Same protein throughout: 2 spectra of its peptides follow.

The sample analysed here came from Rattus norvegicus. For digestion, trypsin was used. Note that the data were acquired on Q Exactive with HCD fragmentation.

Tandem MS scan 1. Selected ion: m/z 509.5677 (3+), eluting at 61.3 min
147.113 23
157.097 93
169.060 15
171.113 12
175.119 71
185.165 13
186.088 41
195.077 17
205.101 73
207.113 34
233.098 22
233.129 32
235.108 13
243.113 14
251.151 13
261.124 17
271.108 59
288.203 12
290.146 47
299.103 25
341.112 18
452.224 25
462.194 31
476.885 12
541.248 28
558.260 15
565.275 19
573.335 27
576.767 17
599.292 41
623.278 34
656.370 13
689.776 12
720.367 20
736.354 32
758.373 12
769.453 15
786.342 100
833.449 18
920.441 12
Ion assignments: [(175.119, "y(1) +R"), (452.224, "y(3) +NY"), (599.292, "y(4) +F"), (736.354, "y(5) +H"), (541.248, "y(8)^2 +PTM(+15.99)"), (576.767, "y(9)^2 +A"), (920.441, "y(7)-CH4SO"), (195.077, "b(2)-NH3")]
Likeliest peptide: NPYAPTM(+15.99)HFNYR (near certain, 99%)

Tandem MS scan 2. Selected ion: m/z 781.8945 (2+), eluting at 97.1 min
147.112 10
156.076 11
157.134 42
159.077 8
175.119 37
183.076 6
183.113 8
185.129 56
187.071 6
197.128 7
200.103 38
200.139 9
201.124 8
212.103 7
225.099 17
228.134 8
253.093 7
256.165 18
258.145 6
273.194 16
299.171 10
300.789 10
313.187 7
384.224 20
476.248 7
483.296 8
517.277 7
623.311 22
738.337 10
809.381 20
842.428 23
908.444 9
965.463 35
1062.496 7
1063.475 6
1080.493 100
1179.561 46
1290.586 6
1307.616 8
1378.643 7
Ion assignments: [(175.119, "y(1) +R"), (476.248, "y(4) +SVD"), (623.311, "y(5) +F"), (738.337, "y(6) +D"), (809.381, "y(7) +A"), (908.444, "y(8) +V"), (965.463, "y(9) +G"), (1080.493, "y(10) +D"), (1179.561, "y(11) +V"), (1307.616, "y(12) +Q"), (1378.643, "y(13) +A"), (185.129, "b(2) +AL"), (256.165, "b(3) +A"), (384.224, "b(4) +Q"), (483.296, "b(5) +V"), (1062.496, "y(10)-H2O"), (1063.475, "y(10)-NH3"), (1290.586, "y(12)-NH3"), (157.134, "a(2)"), (159.077, "AD-CO internal"), (187.071, "AD internal"), (200.103, "AQ internal"), (200.139, "QV-CO internal"), (228.134, "QV internal"), (299.171, "AQV internal"), (313.187, "LAQ internal")]
Likeliest peptide: ALAQVDGVADFSVDR (near certain, 99%)

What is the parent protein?
Oxygen-dependent coproporphyrinogen-III oxidase, mitochondrial (Cpox, Q3B7D0).

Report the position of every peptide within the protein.
ALAQVDGVADFSVDR (155-169), NPYAPTMHFNYR (240-251).

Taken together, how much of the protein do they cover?
27 of its 443 residues (6%).